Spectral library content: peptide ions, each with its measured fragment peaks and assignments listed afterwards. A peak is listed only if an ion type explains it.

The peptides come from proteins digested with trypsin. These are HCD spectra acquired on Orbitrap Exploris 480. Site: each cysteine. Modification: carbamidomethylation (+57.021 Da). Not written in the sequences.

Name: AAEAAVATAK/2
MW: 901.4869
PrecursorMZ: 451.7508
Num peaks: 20
115.086 81 a2
129.102 100 y1-18
130.086 20 y1-17
143.081 78 b2
143.118 11 internal AV-28
147.113 34 y1
155.082 11 internal AT-18
171.113 9 internal AV
173.092 24 internal AT
201.087 23 internal AE
201.122 15 y2-17
218.149 20 y2
272.124 23 b3
319.196 25 y3
372.224 9 y4-18
390.235 45 y4
489.308 16 y5
560.338 31 y6
631.376 47 y7
760.413 28 y8
Chance of being right: 99%

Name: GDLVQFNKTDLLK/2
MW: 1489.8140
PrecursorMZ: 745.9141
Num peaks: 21
120.080 54 imm F
129.101 97 y1-18
130.085 37 y1-17
147.112 74 y1
185.163 20 internal LV-28
199.179 26 internal LL-28
201.122 24 internal DL-28
213.158 14 internal LV
227.174 15 internal LL
228.133 21 internal VQ
229.116 15 internal DL
258.142 17 a3
260.195 29 y2
286.138 100 b3
385.205 17 b4
978.557 48 y8
1089.590 36 y9-17
1106.614 44 y9
1118.541 20 b10
1205.682 16 y10
1231.618 15 b11
Chance of being right: 99%